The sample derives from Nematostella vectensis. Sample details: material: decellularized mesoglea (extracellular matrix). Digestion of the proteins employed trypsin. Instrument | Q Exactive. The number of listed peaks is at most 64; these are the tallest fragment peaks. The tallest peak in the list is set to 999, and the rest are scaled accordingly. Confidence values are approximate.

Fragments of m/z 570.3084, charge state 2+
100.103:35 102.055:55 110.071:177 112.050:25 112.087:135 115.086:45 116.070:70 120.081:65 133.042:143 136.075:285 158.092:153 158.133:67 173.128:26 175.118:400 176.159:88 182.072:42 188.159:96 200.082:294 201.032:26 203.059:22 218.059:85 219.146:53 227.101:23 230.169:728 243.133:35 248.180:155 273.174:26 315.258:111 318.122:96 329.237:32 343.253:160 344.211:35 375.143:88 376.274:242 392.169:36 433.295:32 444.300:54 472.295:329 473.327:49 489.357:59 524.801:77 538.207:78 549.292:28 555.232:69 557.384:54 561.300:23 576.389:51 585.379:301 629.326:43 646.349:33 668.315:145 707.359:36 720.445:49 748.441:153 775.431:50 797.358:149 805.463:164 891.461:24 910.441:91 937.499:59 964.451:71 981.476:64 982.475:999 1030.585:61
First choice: (+229.16)-LELYGC(+57.02)R
Chance of being right: 70%
Other contenders: (+229.16)-IELYGC(+57.02)R, probability 15%; (+229.16)-LEIYGC(+57.02)R, probability 15%
Interpreted peaks (best match): 230.169 whole tag, 175.118 y1+, 472.295 b2+, 585.379 b3+, 136.075 Y immonium, 805.463 b5+, 343.253 b1+, 158.092 y1-NH3+, 748.441 b4+, 797.358 y6+, 668.315 y5+, 133.042 C(cam) immonium, 112.087 R-NH3 immonium, 315.258 a1+, 318.122 y2-NH3+, 375.143 y3-NH3+, 538.207 y4-NH3+, 555.232 y4+, 102.055 E immonium, 557.384 a3+, 444.300 a2+, 720.445 a4+, 392.169 y3+, 561.300 p-H2O++